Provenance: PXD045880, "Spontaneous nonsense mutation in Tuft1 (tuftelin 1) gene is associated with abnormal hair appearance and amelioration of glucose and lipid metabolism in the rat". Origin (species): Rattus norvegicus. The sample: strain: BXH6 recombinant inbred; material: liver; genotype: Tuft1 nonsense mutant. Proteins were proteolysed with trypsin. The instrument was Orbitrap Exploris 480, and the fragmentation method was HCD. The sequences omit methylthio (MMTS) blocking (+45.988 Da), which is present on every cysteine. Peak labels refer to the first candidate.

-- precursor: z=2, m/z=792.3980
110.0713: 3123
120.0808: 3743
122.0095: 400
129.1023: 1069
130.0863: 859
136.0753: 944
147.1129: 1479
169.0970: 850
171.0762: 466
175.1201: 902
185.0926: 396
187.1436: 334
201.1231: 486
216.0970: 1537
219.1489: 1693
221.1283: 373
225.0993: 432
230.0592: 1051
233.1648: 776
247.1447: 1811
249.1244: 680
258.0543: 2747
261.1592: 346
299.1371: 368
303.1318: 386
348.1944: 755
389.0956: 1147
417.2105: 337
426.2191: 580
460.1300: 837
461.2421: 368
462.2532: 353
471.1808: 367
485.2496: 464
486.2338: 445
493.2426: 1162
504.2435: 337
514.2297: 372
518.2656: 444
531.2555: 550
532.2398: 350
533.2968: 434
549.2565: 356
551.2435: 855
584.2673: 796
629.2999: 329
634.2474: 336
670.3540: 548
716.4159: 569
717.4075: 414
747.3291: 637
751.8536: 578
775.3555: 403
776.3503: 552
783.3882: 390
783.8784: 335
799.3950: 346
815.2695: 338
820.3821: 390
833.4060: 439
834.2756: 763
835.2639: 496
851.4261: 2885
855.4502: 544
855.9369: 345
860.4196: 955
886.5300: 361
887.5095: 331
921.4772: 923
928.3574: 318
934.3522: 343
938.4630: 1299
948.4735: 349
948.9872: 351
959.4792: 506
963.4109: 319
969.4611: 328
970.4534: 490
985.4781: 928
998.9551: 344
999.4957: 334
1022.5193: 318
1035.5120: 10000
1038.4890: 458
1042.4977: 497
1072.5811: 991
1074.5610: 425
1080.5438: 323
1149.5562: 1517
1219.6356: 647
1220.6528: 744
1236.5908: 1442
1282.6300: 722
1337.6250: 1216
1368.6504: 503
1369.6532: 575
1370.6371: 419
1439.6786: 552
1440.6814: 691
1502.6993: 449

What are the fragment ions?
120.0808 imm. F, 175.1201 y1, 219.1489 a2, 247.1447 b2, 299.1371 SNP internal, 303.1318 TSN internal, 348.1944 b3, 417.2105 b4-H2O, 426.2191 y7 2+, 471.1808 y3, 518.2656 y9 2+, 531.2555 b5-H2O, 532.2398 b5-NH3, 549.2565 b5, 584.2673 y4, 629.2999 b6-NH3, 783.3882 precursor-H2O 2+, 783.8784 precursor-NH3 2+, 851.4261 y7, 938.4630 y8, 1035.5120 y9, 1149.5562 y10, 1236.5908 y11, 1337.6250 y12

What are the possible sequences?
VFTSNPSPAVLCFR [90%]

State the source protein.
F-BAR domain only protein 2 (Fcho2, D3ZYR1), residues 583 to 596; number of other genes with the same peptide: 1.